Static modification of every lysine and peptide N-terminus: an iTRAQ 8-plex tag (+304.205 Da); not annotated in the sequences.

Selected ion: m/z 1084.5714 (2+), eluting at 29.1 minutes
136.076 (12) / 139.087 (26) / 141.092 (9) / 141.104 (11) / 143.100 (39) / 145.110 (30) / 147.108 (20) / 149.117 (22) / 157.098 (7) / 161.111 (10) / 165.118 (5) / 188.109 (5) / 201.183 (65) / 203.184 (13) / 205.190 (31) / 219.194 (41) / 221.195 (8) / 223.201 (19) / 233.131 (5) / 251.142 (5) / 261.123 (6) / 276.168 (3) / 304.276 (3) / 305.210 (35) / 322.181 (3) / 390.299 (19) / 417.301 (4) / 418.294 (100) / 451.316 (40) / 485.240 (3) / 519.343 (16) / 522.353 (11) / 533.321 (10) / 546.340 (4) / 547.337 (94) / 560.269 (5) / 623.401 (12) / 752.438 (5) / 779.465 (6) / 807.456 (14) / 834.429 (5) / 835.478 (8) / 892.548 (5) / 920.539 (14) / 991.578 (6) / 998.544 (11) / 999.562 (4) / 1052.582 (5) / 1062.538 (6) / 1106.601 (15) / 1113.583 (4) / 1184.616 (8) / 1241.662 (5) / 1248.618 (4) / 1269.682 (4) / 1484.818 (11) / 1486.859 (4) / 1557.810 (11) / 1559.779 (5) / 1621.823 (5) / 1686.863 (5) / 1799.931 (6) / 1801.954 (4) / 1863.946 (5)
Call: IEPYIADYM(ox)ETAK
Confidence: 0.99
Also possible: none close
Modified residues: oxidation on M9
Formula: C84[13C]14H154N20[15N]2O30S
Error: -2.3 ppm
Cleavages seen: 11 of 12
Protein match: Apolipoprotein A-I-1-like (A0A3Q1F658)
Position in protein: 188-200
Protein's organism: Acanthochromis polyacanthus
Order not shown by the fragments: P3-Y4
Peak annotations: 418.294 b1, 547.337 b2, 451.316 y1, 305.210 cleaved tag, 390.299 a1, 519.343 a2, 1106.601 b7, 807.456 b4, 920.539 b5, 623.401 y3, 136.076 Y immonium, 522.353 y2, 998.544 y6-CH4SO, 1557.810 y11-CH4SO, 835.478 y5-CH4SO, 991.578 b6, 261.123 internal PY, 1062.538 y6, 1241.662 a8, 752.438 y4, 560.269 internal PYIAD, 1621.823 y11, 892.548 a5, 1269.682 b8, 1248.618 y8

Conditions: The sample comes from Acanthochromis polyacanthus. Sample details: material: whole brain; time: juvenile, 5 weeks old; extract: protein, tryptic peptides, SCX fractionated; mixed channels: control and elevated CO2 (short-term, long-term, inter-generational) for sensitive and tolerant parental phenotypes. For digestion, trypsin was used. MS instrument: Q Exactive HF.